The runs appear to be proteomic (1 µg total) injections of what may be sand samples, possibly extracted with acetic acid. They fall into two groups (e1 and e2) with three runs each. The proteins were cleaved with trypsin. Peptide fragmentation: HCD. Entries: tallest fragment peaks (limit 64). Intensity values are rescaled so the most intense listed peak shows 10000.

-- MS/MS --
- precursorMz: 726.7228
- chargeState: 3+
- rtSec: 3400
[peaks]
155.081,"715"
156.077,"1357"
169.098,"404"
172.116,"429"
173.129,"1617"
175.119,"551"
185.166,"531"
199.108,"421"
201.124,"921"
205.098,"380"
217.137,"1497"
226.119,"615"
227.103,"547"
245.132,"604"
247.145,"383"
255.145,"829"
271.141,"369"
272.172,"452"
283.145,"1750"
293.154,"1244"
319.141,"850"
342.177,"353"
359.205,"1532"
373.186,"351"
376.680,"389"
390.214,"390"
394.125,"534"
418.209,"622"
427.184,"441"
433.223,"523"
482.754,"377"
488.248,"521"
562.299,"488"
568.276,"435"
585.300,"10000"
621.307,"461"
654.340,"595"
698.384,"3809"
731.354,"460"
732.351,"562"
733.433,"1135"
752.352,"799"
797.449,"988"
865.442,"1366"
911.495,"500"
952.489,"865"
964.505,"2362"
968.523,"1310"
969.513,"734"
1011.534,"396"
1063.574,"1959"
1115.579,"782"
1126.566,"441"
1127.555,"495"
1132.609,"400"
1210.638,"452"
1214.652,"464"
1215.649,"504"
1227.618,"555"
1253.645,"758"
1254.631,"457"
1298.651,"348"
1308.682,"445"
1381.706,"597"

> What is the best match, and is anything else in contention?
MLQNQHLVVFGNVLPESPR - almost certain, 99%

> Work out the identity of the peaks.
175.119 y1 | 199.108 internal PE-CO | 205.098 internal FG | 217.137 a2 | 227.103 internal PE | 245.132 b2 | 247.145 internal VF | 255.145 y2-NH3 | 271.141 internal GNV | 272.172 y2 | 293.154 y5²⁺ | 319.141 internal FGN | 342.177 y3-NH3 | 359.205 y3 | 376.680 b6²⁺ | 418.209 internal VFGN | 433.223 b7²⁺ | 482.754 b8²⁺ | 488.248 y4 | 568.276 y5-NH3 | 585.300 y5 | 698.384 y6 | 752.352 b6 | 797.449 y7 | 865.442 b7 | 911.495 y8 | 964.505 b8 | 968.523 y9 | 1063.574 b9 | 1115.579 y10 | 1210.638 b10 | 1214.652 y11 | 1215.649 y11 13C | 1381.706 b12

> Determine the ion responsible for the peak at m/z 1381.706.
It is b12 at m/z 1381.706: the first 12 residues (MLQNQHLVVFGN), charge 1+.

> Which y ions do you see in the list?
y1, y2, y3, y4, y5, y6, y7, y8, y9, y10 and y11.

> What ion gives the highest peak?
The peak at m/z 585.300 is y5: the last 5 residues (PESPR), charge 1+.

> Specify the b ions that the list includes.
b2, b6, b7, b8, b9, b10 and b12.